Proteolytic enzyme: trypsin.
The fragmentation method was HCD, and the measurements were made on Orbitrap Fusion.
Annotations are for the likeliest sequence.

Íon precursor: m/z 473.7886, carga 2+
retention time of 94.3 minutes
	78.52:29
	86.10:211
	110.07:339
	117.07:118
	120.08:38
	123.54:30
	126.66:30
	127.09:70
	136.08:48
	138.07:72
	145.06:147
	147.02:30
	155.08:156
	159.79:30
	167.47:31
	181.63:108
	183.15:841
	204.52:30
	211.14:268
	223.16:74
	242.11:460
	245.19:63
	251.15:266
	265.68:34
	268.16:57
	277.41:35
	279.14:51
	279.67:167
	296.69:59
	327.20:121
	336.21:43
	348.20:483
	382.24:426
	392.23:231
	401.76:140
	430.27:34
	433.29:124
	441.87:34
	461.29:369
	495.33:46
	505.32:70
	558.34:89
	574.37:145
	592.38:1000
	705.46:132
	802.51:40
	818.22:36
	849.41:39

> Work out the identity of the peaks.
245.19: y_2, 382.24: y_3, 495.33: y_4, 592.38: y_5, 296.69: y_5^2, 705.46: y_6, 802.51: y_7, 401.76: y_7^2, 430.27: y_8^2, 145.06: b_2, 242.11: b_3, 117.07: a_2, 127.09: internal-GP-CO, 155.08: internal-GP, 183.15: internal-PL-CO, 211.14: internal-PL, 223.16: internal-LH-CO, 251.15: internal-LH, 268.16: internal-GPL, 348.20: internal-PLH, 461.29: internal-LPLH, 558.34: internal-PLPLH, 86.10: immonium L/I, 110.07: immonium H

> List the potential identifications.
SGPLPLHLL
Chance of being right: 99%

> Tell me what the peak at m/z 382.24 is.
m/z 382.24 = y_3; the last 3 residues (HLL), charge 1+.

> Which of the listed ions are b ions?
b2 and b3.

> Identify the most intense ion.
For m/z 592.38, the assignment is y_5: the last 5 residues (PLHLL), charge 1+.

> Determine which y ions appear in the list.
y2, y3, y4, y5, y6, y7 and y8.